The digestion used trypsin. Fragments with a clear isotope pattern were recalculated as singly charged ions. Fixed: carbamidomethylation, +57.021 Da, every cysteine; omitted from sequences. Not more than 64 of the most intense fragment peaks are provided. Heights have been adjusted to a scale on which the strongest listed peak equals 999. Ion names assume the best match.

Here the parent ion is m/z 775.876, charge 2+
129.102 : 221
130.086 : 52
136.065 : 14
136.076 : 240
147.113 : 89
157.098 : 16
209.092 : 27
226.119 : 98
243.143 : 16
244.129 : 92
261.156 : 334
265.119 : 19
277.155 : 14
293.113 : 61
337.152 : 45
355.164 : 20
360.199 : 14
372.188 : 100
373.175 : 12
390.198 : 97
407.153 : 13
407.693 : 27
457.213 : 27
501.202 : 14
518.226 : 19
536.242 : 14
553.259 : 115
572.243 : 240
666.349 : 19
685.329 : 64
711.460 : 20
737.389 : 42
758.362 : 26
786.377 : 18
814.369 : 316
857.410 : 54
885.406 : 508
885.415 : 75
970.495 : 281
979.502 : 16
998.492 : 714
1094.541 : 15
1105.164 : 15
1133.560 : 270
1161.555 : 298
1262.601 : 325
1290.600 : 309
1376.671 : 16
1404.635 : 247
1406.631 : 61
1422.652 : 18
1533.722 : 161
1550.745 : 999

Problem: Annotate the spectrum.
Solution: 147.113 = y1 +K, 261.156 = y2 +N, 390.198 = y3 +E, 553.259 = y4 +Y, 666.349 = y5 +L, 737.389 = y6 +A, 979.502 = y8 +IE, 1094.541 = y9 +D, 457.213 = b4, 572.243 = b5 +D, 685.329 = b6 +I, 814.369 = b7 +E, 407.693 = b7 2+, 885.406 = b8 +A, 998.492 = b9 +L, 1161.555 = b10 +Y, 1290.600 = b11 +E, 1404.635 = b12 +N, 129.102 = y1-H2O, 130.086 = y1-NH3, 243.143 = y2-H2O, 244.129 = y2-NH3, 372.188 = y3-H2O, 373.175 = y3-NH3, 536.242 = y4-NH3, 786.377 = a7, 857.410 = a8, 970.495 = a9, 1133.560 = a10, 1262.601 = a11, 1550.745 = parent, 265.119 = internal-YE-CO, 277.155 = internal-LY, 293.113 = internal-YE, 407.153 = internal-YEN, 501.202 = internal-NRDD, 136.076 = imm Y

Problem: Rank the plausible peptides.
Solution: ANRDDIEALYENK (prob. 99%)

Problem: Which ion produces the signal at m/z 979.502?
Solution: The ion y8 gives the peak at m/z 979.502; it corresponds to the last 8 residues (IEALYENK), charge 1+.